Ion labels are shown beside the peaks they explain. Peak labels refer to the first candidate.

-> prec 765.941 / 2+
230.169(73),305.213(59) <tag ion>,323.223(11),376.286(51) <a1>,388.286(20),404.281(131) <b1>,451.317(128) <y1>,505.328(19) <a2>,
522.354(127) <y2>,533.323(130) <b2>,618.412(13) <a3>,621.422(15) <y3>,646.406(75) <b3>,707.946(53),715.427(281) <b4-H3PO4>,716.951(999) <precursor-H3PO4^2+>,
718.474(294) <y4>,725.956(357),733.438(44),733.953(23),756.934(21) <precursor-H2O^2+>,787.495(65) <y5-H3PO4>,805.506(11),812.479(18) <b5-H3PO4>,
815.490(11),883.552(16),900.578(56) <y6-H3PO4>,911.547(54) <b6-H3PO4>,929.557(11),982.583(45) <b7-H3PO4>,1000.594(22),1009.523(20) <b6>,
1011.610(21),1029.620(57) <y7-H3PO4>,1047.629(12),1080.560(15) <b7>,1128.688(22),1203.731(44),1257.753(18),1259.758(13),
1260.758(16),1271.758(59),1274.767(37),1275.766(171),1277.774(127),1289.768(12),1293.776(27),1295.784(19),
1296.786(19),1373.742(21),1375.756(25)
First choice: [TMTpro]-VELS[Phospho]PVAK[TMTpro] (almost certain, 98%)
Mods: a TMTpro tag on the N-terminus, phosphorylation on S4 and a TMTpro tag on K8; Formula: C54[13C]14H118N11[15N]4O21P; Theoretical neutral mass: 1529.8715 Da; Share of listed intensity explained: 67%; Backbone bonds with an ion: 7 of 7

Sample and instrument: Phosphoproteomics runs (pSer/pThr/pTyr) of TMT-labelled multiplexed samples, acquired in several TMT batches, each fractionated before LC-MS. The sample: fraction: 1. Protein cleavage by trypsin. MS/MS fragmentation: HCD.